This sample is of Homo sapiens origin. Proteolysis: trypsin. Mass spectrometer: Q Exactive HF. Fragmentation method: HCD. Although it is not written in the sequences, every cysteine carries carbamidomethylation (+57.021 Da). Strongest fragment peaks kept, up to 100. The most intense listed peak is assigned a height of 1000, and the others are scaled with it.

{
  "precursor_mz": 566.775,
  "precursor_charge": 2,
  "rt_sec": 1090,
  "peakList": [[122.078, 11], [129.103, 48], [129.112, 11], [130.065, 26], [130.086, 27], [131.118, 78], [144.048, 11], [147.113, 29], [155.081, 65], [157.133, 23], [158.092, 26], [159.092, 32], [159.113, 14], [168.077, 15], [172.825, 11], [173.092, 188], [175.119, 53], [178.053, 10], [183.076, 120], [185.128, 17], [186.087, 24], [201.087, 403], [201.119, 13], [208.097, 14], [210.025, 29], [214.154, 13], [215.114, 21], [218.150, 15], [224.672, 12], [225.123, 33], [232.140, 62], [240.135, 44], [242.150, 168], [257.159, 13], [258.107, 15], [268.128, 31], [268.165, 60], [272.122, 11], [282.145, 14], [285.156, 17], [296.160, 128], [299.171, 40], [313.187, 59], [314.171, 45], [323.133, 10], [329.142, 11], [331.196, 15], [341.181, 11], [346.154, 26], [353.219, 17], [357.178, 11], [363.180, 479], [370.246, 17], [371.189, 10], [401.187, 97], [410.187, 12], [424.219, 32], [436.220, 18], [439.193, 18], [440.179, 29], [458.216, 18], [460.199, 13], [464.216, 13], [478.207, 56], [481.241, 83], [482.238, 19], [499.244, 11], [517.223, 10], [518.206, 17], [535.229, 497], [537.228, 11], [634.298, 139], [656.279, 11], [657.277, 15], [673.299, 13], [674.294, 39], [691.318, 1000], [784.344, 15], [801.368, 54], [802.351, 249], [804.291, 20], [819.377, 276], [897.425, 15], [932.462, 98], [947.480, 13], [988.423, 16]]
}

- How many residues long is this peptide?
  Length: 11 residues.

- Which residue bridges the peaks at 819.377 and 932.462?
  Peak-to-peak difference 113.085; matches leucine or isoleucine (L/I), residue mass 113.084.

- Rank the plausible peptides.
  EALQGVGDMGR
Confidence: confident
Lower-ranked matches: none

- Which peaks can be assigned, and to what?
  m/z 129.112: Imm-R
m/z 157.133: int(AL-CO)
m/z 158.092: y1-NH3
m/z 173.092: a2
m/z 175.119: y1
m/z 183.076: b2-H2O
m/z 185.128: int(AL)
m/z 186.087: int(QG)
m/z 201.087: b2
m/z 214.154: int(LQ-CO)
m/z 215.114: y2-NH3
m/z 232.140: y2
m/z 242.150: int(LQ)
m/z 272.122: int(VGD)
m/z 285.156: int(QGV)
m/z 296.160: b3-H2O
m/z 299.171: int(LQG)
m/z 313.187: int(ALQ)
m/z 314.171: b3
m/z 346.154: y3-NH3
m/z 363.180: y3
m/z 401.187: y8-H2O++
m/z 424.219: b4-H2O
m/z 458.216: y9-NH3++
m/z 460.199: y4-H2O
m/z 478.207: y4
m/z 481.241: b5-H2O
m/z 517.223: y5-H2O
m/z 518.206: y5-NH3
m/z 535.229: y5
m/z 634.298: y6
m/z 674.294: y7-NH3
m/z 691.318: y7
m/z 801.368: y8-H2O
m/z 802.351: y8-NH3
m/z 819.377: y8
m/z 932.462: y9

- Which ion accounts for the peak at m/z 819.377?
  It is y8 at m/z 819.377: the last 8 residues (QGVGDMGR), charge 1+.

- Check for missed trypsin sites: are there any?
  Zero missed sites.

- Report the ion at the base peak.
  Assignment for m/z 691.318: y7, i.e. the last 7 residues (GVGDMGR), charge 1+.

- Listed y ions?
  y1, y2, y3, y4, y5, y6, y7, y8 and y9.